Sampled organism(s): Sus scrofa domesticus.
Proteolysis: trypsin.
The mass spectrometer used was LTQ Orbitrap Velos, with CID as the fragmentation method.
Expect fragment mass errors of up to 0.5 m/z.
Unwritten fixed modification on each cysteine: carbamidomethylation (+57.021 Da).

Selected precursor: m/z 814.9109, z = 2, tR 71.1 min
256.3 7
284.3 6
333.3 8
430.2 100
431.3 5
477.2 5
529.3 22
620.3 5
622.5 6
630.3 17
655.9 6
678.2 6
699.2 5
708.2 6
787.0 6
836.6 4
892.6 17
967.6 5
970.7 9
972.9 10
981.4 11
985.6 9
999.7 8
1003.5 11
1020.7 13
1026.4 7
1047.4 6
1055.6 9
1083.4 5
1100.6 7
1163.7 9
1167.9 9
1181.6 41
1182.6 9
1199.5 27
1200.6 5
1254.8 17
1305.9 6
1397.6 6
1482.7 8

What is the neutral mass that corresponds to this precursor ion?
By the relation M = (m/z − 1.00728) × 2, M is 1627.807 Da.

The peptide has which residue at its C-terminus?
Lysine (K).

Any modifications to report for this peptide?
No modifications to list.

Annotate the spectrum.
mz,ion
333.3,y2
430.2,y3
529.3,y4
630.3,y5
892.6,y7
1020.7,y8
1167.9,y9
1254.8,y10
708.2,y11++
836.6,b7
999.7,b8
1100.6,b9
1199.5,b10
1482.7,b12
1003.5,y8-NH3
981.4,b8-H2O
1181.6,b10-H2O
431.3,y3 isotope
1182.6,b10-H2O isotope
1200.6,b10 isotope

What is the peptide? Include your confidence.
TLCSFQVYTVPWK (99%)

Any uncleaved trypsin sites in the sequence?
None present.